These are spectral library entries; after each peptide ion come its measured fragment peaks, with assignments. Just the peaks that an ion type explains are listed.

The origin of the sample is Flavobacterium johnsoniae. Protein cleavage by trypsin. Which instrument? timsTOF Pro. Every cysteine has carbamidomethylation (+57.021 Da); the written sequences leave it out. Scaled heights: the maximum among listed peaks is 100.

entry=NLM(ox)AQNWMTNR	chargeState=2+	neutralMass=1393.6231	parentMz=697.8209
m/z	RelativeIntensity (%)	assignment
358.149	9	b3-NH3
375.169	33	b3
390.210	28	y3
429.175	13	b4-NH3
461.179	6	internal-M(ox)AQN
521.247	46	y4
574.265	22	b5
575.742	12	y9-NH3++
584.257	32	y9++
640.800	8	y10++
707.329	68	y5
821.374	66	y6
874.387	8	b7
932.409	15	y7-NH3
1003.448	16	y8-NH3
1020.470	100	y8
1103.502	23	y9-CH4SO
1167.499	59	y9
END
Est. probability: 99%

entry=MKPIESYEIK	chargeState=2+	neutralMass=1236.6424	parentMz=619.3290
m/z	RelativeIntensity (%)	assignment
211.142	1	internal-PI
260.141	2	b2
427.221	2	internal-PIES
639.344	4	y5
719.329	7	internal-PIESYE
768.379	9	y6
832.400	3	b7-NH3
849.428	2	b7
881.458	10	y7
960.508	1	y8-H2O
961.440	1	b8-NH3
978.513	100	y8
1091.548	1	b9
1106.600	23	y9
1237.649	11	p
END
Est. probability: 99%

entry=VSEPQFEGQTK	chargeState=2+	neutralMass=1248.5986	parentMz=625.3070
m/z	RelativeIntensity (%)	assignment
298.141	10	b3-H2O
433.242	5	y4
544.273	3	y5-H2O
562.284	13	y5
566.767	1	y10-H2O++
688.330	1	b6
709.352	19	y6
817.370	2	b7
820.379	7	y7-NH3
837.410	6	y7
917.442	6	y8-NH3
934.462	100	y8
1063.504	12	y9
1150.538	5	y10
1249.608	7	p
END
Est. probability: 99%

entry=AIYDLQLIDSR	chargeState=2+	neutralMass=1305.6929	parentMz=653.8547
m/z	RelativeIntensity (%)	assignment
245.123	3	y2-NH3
262.151	19	y2
357.176	4	internal-DLQ
377.176	23	y3
392.184	6	internal-IYD
422.749	7	y7++
463.216	23	b4
490.262	34	y4
520.243	12	internal-YDLQ
561.791	3	y9++
576.298	14	b5
586.320	4	y5-NH3
603.343	57	y5
704.373	15	b6
713.396	4	y6-H2O
714.385	8	y6-NH3
731.406	100	y6
827.475	7	y7-NH3
844.490	74	y7
959.519	50	y8
1105.549	16	y9-NH3
1122.578	81	y9
END
Est. probability: 99%

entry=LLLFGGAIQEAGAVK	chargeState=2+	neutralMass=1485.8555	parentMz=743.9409
m/z	RelativeIntensity (%)	assignment
227.176	11	b2
318.181	5	internal-LFG
340.261	18	b3
374.240	12	y4
431.270	2	internal-LLFG
445.281	9	y5
459.334	5	a4
487.328	4	b4
500.773	5	y11++
601.373	2	b6
630.855	8	y13++
644.416	4	a7
672.405	7	b7
702.382	27	y7
815.455	17	y8
886.496	10	y9
896.528	2	b9-NH3
943.524	19	y10
1000.546	78	y11
1147.610	100	y12
1170.650	2	b12
1260.703	5	y13
1340.770	2	b14
1373.754	7	y14
END
Est. probability: 99%